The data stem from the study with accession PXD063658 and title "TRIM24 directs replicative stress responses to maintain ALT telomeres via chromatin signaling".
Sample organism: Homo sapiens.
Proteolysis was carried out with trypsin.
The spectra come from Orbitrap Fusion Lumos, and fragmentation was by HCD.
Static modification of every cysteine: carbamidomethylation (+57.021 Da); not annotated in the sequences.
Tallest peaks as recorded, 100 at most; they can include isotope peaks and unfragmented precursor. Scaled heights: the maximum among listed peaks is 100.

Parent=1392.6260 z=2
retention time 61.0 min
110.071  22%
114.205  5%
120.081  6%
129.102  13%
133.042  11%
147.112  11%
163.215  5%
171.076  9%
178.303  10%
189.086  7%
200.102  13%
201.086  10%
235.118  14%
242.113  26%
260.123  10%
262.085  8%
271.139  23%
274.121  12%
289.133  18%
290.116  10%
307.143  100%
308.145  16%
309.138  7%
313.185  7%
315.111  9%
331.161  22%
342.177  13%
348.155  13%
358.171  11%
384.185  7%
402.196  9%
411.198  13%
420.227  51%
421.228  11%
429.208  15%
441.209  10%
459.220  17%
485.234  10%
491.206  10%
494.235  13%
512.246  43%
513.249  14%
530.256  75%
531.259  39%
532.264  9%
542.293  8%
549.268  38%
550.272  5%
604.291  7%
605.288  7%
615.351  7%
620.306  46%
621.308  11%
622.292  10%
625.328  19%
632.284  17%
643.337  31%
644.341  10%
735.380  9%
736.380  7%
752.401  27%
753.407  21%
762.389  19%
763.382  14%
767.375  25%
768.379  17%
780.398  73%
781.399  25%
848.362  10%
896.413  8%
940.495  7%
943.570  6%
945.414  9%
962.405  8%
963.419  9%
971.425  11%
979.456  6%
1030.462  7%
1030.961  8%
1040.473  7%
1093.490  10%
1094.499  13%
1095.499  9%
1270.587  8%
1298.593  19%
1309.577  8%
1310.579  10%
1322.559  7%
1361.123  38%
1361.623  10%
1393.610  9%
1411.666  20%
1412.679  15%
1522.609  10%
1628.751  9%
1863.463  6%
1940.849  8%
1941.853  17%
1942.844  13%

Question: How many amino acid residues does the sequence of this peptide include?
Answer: Length: 25 residues.

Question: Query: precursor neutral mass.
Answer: M = (m/z − 1.00728) × 2 = 2783.237 Da.

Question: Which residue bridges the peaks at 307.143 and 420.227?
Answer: The separation is 113.084, consistent with leucine or isoleucine (L/I) at residue mass 113.084.

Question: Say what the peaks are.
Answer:
y1 +K: 147.112
y2 +C: 307.143
y3 +L: 420.227
y4 +E: 549.268
y5 +A: 620.306
y6 +F: 767.375
y7 +E: 896.413
b2 +TS: 189.086
b3 +A: 260.123
b4 +A: 331.161
b5 +Q: 459.220
b6 +A: 530.256
b7 +I: 643.337
b8 +H: 780.398
b11 +PGC: 1094.499
b13 +GF: 1298.593
b14 +L: 1411.666
y1-18: 129.102
y2-18: 289.133
y2-17: 290.116
y4-18: 531.259
y8-64: 979.456
y9-64: 1093.490
y11-64: 1309.577
y17-64: 1940.849
b2-18: 171.076
b3-18: 242.113
b5-18: 441.209
b6-18: 512.246
b7-18: 625.328
b8-18: 762.389
a8: 752.401
AQ internal: 200.102
AE internal: 201.086
HP internal: 235.118
NM[Oxidation] internal: 262.085
AAQ internal: 271.139
LC internal: 274.121
QAI internal: 313.185
PGC internal: 315.111
AAQA internal: 342.177
EFA internal: 348.155
SAAQ internal: 358.171
PGCGFL internal: 632.284
imm(H): 110.071
imm(F): 120.081
imm(C(cam)): 133.042
y2 13C: 308.145
y3 13C: 421.228
b6-18 13C: 513.249
y4-18 13C: 532.264
y4 13C: 550.272
y5 13C: 621.308
b7 13C: 644.341
a8 13C: 753.407
y6 13C: 768.379
b8 13C: 781.399
b11 13C: 1095.499
y11-64 13C: 1310.579
b14 13C: 1412.679
y17-64 13C: 1941.853
y17-64 13C2: 1942.844

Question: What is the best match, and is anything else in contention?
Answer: TSAAQAIHPGCGFLSENM[Oxidation]EFAELCK - 99%